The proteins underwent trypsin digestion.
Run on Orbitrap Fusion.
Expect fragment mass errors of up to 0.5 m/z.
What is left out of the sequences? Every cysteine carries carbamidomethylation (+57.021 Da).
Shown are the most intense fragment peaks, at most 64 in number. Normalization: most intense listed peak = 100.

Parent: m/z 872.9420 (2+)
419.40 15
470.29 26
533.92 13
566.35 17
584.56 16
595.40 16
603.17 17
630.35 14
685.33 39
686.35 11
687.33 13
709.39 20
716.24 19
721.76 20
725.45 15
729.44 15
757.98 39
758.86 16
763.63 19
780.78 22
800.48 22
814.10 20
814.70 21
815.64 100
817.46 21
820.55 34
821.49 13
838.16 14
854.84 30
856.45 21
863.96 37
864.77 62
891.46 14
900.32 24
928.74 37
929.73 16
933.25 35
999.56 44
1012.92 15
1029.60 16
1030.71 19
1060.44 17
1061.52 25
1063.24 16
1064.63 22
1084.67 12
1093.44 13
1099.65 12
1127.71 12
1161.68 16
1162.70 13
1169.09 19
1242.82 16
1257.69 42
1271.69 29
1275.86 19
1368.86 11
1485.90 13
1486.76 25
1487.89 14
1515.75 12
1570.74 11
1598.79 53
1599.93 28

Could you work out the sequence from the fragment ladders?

The precursor m/z of 872.9420 at charge 2+ translates to a neutral mass of 1743.869 Da.

y ladder from the C-terminus, baseline water + proton = 19.018:
y? 470.29: +451.27 = an unread stretch
y? 584.56: +114.27 = N
y? 685.33: +100.77 = T
y? 814.70: +129.37 = E
y? 928.74: +114.04 = possibly N, or G + G
y? 1029.60: +100.86 = T
y? 1271.69: +242.09 = a gap (could be E + L/I, or K/Q + N, in either order)
Whole peptide (MH+) minus the last y ion: 473.19 = an unread stretch

b ions: N-terminus first, starting mass one proton (1.007):
b? 603.17: +602.16 = an unread stretch
b? 716.24: +113.07 = L/I
b? 817.46: +101.22 = T
b? 1060.44: +242.98 = a gap (could be D + K/Q, or E + N, or G + W, or R + S, in either order)
b? 1161.68: +101.24 = T
b? 1485.90: +324.22 = an unread stretch
b? 1598.79: +112.89 = L/I
Step from the last b ion to MH+ less water: 128.08 = K/Q

Given the precursor mass, the b ion at 603.17 and the y ion at 1271.69 break bonds that are 128.98 apart: E
Given the precursor mass, the b ion at 1485.90 and the y ion at 470.29 break bonds that are 210.31 apart: a gap (could be L/I + P, in either order)

Sequence with mass gaps: [gap 473.19]ELT[gap 114.04]ETN[gap 210.31]L(K/Q). I and L are not distinguished.

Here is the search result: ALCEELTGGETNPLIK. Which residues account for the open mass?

473.19 Da is ALC[+57.0215]E, whose residues add up to 473.194.
114.04 Da is GG, whose residues add up to 114.043.
210.31 Da is PL, whose residues add up to 210.137.
Its calculated mass is 1743.871 Da, and the precursor gives 1743.869.

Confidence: very high, 99%
Marked peaks: 864.77 [precursor-17(2+)]; 1598.79 [b15]; 1257.69 [b12-18]; 685.33 [y6]; 928.74 [y9]; 863.96 [precursor-18(2+)]; 1271.69 [y12]; 1599.93 [b15 M+1]; 470.29 [y4]; 814.70 [y7]; 856.45 [b8-18]; 817.46 [b7]; 716.24 [b6]; 566.35 [y5-18]; 603.17 [b5]; 1060.44 [b10]; 929.73 [y9 M+1]; 584.56 [y5]; 1029.60 [y10]; 1161.68 [b11]; 1485.90 [b14]; 1162.70 [b11 M+1]; 686.35 [y6 M+1]